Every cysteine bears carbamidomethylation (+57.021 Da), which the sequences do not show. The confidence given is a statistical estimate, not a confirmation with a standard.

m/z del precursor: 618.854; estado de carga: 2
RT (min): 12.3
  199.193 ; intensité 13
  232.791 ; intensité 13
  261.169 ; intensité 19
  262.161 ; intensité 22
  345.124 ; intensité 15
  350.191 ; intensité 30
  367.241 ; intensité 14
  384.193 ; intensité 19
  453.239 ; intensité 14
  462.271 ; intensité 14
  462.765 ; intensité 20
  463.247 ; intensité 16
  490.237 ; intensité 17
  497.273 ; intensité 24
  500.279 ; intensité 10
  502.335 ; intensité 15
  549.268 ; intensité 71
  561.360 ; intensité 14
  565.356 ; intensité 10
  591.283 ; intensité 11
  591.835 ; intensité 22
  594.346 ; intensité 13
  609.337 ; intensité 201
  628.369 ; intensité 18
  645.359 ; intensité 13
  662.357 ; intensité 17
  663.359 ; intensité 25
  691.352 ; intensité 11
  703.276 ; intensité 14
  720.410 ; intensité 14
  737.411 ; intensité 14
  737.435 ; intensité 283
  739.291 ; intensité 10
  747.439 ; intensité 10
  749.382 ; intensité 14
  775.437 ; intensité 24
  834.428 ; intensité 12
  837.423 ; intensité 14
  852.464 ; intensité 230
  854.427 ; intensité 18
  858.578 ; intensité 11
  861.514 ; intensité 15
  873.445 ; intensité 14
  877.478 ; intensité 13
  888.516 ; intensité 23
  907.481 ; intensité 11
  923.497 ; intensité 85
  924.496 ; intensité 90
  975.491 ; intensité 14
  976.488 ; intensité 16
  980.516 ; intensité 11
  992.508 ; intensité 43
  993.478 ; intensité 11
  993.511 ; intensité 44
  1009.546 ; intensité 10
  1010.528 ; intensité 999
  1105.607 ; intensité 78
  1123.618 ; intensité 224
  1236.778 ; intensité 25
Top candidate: IISADKFISSR, very strong
Mods: none
Explained intensity: 78%
Bonds covered: 8 of 10
Residues the ladder does not order: S9-R11
Peaks accounted for: [(1010.528, "y(9)"), (737.435, "y(6)"), (852.464, "y(7)"), (1123.618, "y(10)"), (609.337, "y(5)"), (924.496, "y(8) isotope"), (923.497, "y(8)"), (1105.607, "y(10)-H2O"), (993.511, "y(9)-NH3"), (992.508, "y(9)-H2O"), (775.437, "b(7)"), (888.516, "b(8)"), (628.369, "b(6)"), (720.410, "y(6)-NH3"), (367.241, "b(4)-H2O"), (462.271, "y(4)"), (747.439, "a(7)"), (500.279, "b(5)")]

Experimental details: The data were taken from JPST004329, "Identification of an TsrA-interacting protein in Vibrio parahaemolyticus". The study asks how the small protein TsrA represses the type III secretion system 2 regulator VtrB in Vibrio parahaemolyticus. His-tagged TsrA on Ni-NTA beads was incubated with bacterial lysate, and a co-purifying band of about 17 kDa was cut from an SDS-PAGE gel and identified by LC-MS/MS. Experimental condition: organism: Vibrio parahaemolyticus; strain: RIMD2210633. Digestion: trypsin.